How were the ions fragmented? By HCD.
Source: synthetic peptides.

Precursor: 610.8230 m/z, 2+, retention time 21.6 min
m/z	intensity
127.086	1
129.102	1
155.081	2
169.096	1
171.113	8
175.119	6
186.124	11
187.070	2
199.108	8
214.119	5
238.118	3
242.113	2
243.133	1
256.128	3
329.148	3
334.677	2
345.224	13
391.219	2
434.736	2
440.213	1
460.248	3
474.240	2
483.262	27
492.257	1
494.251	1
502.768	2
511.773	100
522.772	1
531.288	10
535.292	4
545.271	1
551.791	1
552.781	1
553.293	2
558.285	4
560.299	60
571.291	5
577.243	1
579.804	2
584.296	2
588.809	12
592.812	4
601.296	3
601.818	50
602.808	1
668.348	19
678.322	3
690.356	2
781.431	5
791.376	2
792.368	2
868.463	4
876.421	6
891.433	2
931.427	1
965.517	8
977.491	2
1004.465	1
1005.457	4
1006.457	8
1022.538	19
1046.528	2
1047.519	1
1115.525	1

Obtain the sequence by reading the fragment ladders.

Precursor m/z = 610.8230, charge = 2+, neutral mass = 1219.631 Da.

The y-ion series, read from the C-terminus, with a start of 19.018 (water plus a proton):
y1 175.119: +156.101 = R
y3 345.224: +170.105 = tentatively A + V, or G + L/I, order unknown
y4 460.248: +115.024 = D
y5 531.288: +71.040 = A
y6 668.348: +137.060 = H
y7 781.431: +113.083 = L/I
y8 868.463: +87.032 = S
y9 965.517: +97.054 = P
y10 1022.538: +57.021 = G
Last y ion to MH+: 198.10 = tentatively P + T, order unknown

b series, N-terminal end first, starting from the mass of a proton (1.007):
b2 199.108: +198.101 = tentatively P + T, order unknown
b3 256.128: +57.020 = G
b5 440.213: +184.085 = tentatively P + S, order unknown
b6 553.293: +113.080 = L/I
b7 690.356: +137.063 = H
b 876.421: +186.065 = tentatively W, or A + D, or E + G, order unknown
b 1046.528: +170.107 = tentatively A + V, or G + L/I, order unknown
Mass difference, last b ion to MH+ minus H2O: 156.10 = R

Partial sequence: (198.101 Da)GPSLHAD(170.107 Da)R. I and L are not distinguished.

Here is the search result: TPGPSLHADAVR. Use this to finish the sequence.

TP accounts for the 198.101 gap (calc. 198.100).
AV accounts for the 170.107 gap (calc. 170.106).
Peptide mass: 1219.631 Da (calculated).

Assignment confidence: confident, 99%
Interpreted peaks: y10^2 = 511.773, y11^2 = 560.299, prec-H2O^2 = 601.818, y9^2 = 483.262, y6 = 668.348, y10 = 1022.538, y3 = 345.224, y5 = 531.288, y9 = 965.517, b2 = 199.108, a2 = 171.113, b9 = 876.421, y1 = 175.119, y7 = 781.431, y8 = 868.463, b6-H2O = 535.292, y4 = 460.248, b3-H2O = 238.118, b3 = 256.128, y10-H2O^2 = 502.768, b11 = 1046.528, y6^2 = 334.677, b6 = 553.293, b7 = 690.356, PG internal = 155.081, y7^2 = 391.219, y8^2 = 434.736, AD internal = 187.070, GPS internal = 242.113, PG-CO internal = 127.086, y11-NH3^2 = 551.791, b5 = 440.213